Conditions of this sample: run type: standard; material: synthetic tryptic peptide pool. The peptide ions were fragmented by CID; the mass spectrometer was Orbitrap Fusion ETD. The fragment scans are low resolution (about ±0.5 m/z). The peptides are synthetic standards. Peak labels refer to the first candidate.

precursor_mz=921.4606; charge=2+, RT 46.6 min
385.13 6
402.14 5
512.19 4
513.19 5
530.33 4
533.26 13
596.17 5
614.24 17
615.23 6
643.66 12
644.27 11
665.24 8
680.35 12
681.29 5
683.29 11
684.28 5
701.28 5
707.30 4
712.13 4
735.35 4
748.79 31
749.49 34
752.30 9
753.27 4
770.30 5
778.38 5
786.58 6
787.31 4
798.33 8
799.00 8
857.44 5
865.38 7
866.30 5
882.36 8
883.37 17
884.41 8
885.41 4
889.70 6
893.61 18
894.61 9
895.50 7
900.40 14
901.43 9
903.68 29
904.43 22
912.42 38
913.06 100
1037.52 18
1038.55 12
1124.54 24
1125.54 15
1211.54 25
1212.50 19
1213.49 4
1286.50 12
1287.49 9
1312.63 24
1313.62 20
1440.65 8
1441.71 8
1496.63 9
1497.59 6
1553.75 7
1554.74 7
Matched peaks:
m/z 533.26: y5
m/z 680.35: y6 +F
m/z 1037.52: y9 +LPF
m/z 1124.54: y10 +S
m/z 1211.54: y11 +S
m/z 1312.63: y12 +T
m/z 1440.65: y13 +Q
m/z 1553.75: y14 +L
m/z 857.44: y15++ +C(cam)
m/z 402.14: b3 +QC(cam)L
m/z 530.33: b4 +Q
m/z 385.13: b3-NH3
m/z 512.19: b4-H2O
m/z 513.19: b4-NH3
m/z 614.24: b5-NH3
m/z 701.28: b6-NH3
m/z 787.31: b7-H2O
m/z 900.40: b8-H2O
m/z 912.42: prec-H2O++
m/z 615.23: b5-NH3 isotope
m/z 681.29: y6 isotope
m/z 901.43: b8-H2O isotope
m/z 1038.55: y9 isotope
m/z 1125.54: y10 isotope
m/z 1212.50: y11 isotope
m/z 1313.62: y12 isotope
m/z 1441.71: y13 isotope
m/z 1554.74: y14 isotope
Candidates, best first:
- QC(cam)LQTSSLPFFSVEAK - 99%
Chemical formula: C82H128N20O26S | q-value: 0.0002 | Order not shown by the fragments: L8-F10, S12-K16